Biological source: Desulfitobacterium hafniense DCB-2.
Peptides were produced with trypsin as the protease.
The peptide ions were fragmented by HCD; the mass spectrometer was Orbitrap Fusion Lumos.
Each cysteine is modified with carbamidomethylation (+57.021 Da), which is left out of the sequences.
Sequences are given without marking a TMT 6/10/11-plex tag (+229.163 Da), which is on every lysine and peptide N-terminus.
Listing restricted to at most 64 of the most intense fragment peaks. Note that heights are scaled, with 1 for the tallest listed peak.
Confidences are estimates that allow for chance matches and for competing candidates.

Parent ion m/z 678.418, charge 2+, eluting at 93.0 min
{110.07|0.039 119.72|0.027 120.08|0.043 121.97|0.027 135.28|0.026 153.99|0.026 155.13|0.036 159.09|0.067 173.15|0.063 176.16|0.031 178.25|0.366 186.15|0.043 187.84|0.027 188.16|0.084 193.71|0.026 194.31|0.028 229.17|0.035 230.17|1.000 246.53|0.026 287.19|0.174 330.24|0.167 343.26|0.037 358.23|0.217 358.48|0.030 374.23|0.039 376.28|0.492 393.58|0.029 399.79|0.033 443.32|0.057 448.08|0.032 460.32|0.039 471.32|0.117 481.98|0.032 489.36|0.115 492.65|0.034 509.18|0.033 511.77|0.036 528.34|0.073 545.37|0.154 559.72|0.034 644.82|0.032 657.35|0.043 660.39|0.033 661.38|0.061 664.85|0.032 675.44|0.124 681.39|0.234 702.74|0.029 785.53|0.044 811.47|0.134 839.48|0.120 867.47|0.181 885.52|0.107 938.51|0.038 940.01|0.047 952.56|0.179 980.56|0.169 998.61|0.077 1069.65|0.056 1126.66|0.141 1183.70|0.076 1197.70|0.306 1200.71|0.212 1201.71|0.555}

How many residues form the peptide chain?
It contains 8 residues.

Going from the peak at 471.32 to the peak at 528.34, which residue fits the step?
Subtraction gives 57.02, which matches the residue mass of glycine (G) (57.02).

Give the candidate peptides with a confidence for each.
GALGH[Oxidation]WIK - fairly high, 85%; else GALGH[Oxidation]WLK - very low, 5%
These differ only by I and L, which have the same mass.

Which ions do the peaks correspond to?
mz,ion
376.28,y1
489.36,y2
675.44,y3
885.52,y5
998.61,y6
1069.65,y7
287.19,b1
358.23,b2
471.32,b3
528.34,b4
681.39,b5
867.47,b6
980.56,b7
811.47,y4-17
330.24,a2
443.32,a3
839.48,a6
952.56,a7
110.07,imm. H
159.09,imm. W
230.17,cleaved tag

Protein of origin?
Hydrogen:quinone oxidoreductase (Dhaf_2742, B8FWF6), residues 431 to 438; it is shared, with other genes numbering 1.

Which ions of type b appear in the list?
b1, b2, b3, b4, b5, b6 and b7.

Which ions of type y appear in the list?
y1, y2, y3, y5, y6 and y7.

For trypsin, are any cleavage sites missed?
No site was missed.